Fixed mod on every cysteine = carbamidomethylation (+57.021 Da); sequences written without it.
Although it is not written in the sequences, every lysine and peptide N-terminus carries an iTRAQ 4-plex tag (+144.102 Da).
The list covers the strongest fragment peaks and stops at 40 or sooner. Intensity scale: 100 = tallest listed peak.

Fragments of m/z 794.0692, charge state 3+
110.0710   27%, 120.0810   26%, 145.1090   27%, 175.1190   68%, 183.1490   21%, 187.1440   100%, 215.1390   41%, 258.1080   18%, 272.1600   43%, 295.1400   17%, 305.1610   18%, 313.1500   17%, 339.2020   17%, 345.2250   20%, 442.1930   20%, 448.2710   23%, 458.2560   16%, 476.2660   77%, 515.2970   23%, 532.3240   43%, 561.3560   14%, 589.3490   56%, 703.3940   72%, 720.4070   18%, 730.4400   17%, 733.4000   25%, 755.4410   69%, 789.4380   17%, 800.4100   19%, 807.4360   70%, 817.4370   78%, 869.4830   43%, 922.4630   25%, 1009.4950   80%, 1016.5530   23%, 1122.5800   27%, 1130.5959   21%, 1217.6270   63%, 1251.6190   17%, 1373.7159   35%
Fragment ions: 175.1190: y1 | 532.3240: y4 | 720.4070: y6 | 807.4360: y7 | 922.4630: y8 | 1009.4950: y9 | 1122.5800: y10 | 1251.6190: y11 | 345.2250: b2 | 476.2660: b3 | 589.3490: b4 | 703.3940: b5 | 817.4370: b6 | 305.1610: y2-NH3 | 515.2970: y4-NH3 | 458.2560: b3-H2O | 800.4100: b6-NH3 | 448.2710: a3 | 561.3560: a4 | 789.4380: a6 | 258.1080: internal-QE | 295.1400: internal-PSQ-H2O | 313.1500: internal-PSQ | 442.1930: internal-PSQE | 120.0810: F immonium | 145.1090: intact tag
First choice: ISMINNPSQEISDSSTPIFR
Match probability: 0.99
Monoisotopic mass: 2379.1862 Da
Mass error: -0.2 ppm
Intensity explained: 63%
Backbone bonds with an ion: 13 of 19
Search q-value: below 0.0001
Protein match: UDP-glucose:glycoprotein glucosyltransferase 1 (Uggt1, Q6P5E4)
Residues whose order the peaks leave open: I1-S2, P7-Q9, S15-T16, P17-F19

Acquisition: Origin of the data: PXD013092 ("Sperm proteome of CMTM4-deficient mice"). The specimen is from Mus musculus. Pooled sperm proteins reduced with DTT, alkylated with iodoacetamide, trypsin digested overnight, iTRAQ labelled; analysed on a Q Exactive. Sample details: material: sperm; itraq mix: Cmtm4 knockout and wild type. Digestion protease: trypsin. Note that the instrument was Q Exactive.